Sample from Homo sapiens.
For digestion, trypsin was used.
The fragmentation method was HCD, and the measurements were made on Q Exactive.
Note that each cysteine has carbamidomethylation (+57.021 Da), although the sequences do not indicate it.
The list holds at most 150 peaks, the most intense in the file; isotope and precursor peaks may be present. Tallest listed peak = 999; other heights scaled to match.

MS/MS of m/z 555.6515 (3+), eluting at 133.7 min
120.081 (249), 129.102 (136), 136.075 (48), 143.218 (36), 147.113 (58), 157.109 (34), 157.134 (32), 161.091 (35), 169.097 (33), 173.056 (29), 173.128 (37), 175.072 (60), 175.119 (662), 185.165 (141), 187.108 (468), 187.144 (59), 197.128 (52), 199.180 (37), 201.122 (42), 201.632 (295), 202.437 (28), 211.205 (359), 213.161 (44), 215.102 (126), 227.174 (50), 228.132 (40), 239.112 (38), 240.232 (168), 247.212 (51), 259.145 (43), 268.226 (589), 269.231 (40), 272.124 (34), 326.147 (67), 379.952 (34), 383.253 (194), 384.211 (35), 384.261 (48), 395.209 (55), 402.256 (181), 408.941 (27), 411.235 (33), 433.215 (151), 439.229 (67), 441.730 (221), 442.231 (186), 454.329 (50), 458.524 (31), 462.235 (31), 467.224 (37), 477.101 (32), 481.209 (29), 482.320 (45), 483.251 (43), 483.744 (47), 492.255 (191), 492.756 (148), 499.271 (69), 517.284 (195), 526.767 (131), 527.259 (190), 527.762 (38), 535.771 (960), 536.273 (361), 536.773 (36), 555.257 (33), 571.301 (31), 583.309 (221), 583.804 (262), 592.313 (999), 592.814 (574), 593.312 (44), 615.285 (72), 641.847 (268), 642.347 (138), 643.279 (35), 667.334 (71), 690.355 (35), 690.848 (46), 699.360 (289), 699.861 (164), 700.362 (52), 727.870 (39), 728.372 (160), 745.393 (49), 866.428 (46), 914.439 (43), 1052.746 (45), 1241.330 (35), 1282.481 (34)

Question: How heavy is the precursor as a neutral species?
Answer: Result 1663.933 Da; calc: (m/z − 1.00728) × 3.

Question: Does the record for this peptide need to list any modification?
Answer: Yes, specifically myristoylation on the N-terminus.

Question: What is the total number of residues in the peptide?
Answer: Number of residues: 13.

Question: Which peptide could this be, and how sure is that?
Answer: (myr)-GDVLSTHLDDARR
Probability: 90%

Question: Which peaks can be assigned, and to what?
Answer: 157.109: y1-H2O; 173.128: int. LS-CO; 175.119: y1; 185.165: int. VL-CO; 187.108: int. DV-CO; 201.122: int. LS; 201.632: y3^2; 213.161: int. VL; 215.102: int. DV; 239.112: int. TH; 240.232: a1; 259.145: y4^2; 268.226: b1; 269.231: b1 13C; 326.147: int. STH; 383.253: b2; 395.209: y10^3; 402.256: y3; 433.215: y7-NH3^2; 439.229: int. LSTH; 441.730: y7^2; 442.231: y7^2 13C; 454.329: a3; 467.224: int. THLD; 482.320: b3; 483.251: y8-H2O^2; 483.744: y8-NH3^2; 492.255: y8^2; 492.756: y8^2 13C; 499.271: y4-H2O; 517.284: y4; 526.767: y9-H2O^2; 527.259: y9-NH3^2; 527.762: y9-NH3^2 13C; 535.771: y9^2; 536.273: y9^2 13C; 536.773: y9^2 13C2; 583.309: y10-H2O^2; 583.804: y10-NH3^2; 592.313: y10^2; 592.814: y10^2 13C; 593.312: y10^2 13C2; 615.285: y5-NH3; 641.847: y11^2; 642.347: y11^2 13C; 690.355: y12-H2O^2; 690.848: y12-NH3^2; 699.360: y12^2; 699.861: y12^2 13C; 700.362: y12^2 13C2; 728.372: y6-NH3; 745.393: y6